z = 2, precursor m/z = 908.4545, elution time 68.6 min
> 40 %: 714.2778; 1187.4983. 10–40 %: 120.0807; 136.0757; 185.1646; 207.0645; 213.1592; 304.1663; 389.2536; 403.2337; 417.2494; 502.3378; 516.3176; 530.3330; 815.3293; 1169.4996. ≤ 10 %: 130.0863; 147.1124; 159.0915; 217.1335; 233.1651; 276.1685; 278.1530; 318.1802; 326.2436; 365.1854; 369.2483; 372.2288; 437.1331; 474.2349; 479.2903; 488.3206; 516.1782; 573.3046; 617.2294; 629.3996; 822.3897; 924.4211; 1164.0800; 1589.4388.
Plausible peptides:
  VILFGVPGAFTPTC(+47.98)SMK [90%]
Modifications: trioxidation on C14
Formula: C82H130N18O24S2
Precursor error: -0.1 ppm
Cleavages seen: 11 of 16
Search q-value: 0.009
Protein: Glutaredoxin-dependent peroxiredoxin (BnaCnng36960D, A0A078J9T0)
Location: 82-98
Observed mass: 1814.894 Da
Fragment ions: [(120.0807, "imm(F)"), (130.0863, "y1-NH3"), (147.1124, "y1"), (185.1646, "a2"), (213.1592, "b2"), (278.1530, "y2"), (304.1663, "int(FGV)"), (318.1802, "int(LFG)"), (326.2436, "b3"), (365.1854, "y3"), (417.2494, "int(LFGV)"), (437.1331, "int(PTC(+47.98)S)"), (474.2349, "int(PGAFT)"), (502.3378, "a5"), (516.1782, "y4"), (530.3330, "b5"), (617.2294, "y5"), (629.3996, "b6"), (714.2778, "y6"), (815.3293, "y7"), (1169.4996, "y11-H2O"), (1187.4983, "y11")]

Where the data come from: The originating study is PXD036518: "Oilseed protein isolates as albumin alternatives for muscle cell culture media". Recorded for this sample: organism: Brassica napus; material: rapeseed protein isolate; extract: alkaline extraction, acid precipitation, soluble at pH 7.2, ultrafiltration 3 kDa. Digestion protease: trypsin. MS/MS on Orbitrap Exploris 480, fragmentation by HCD.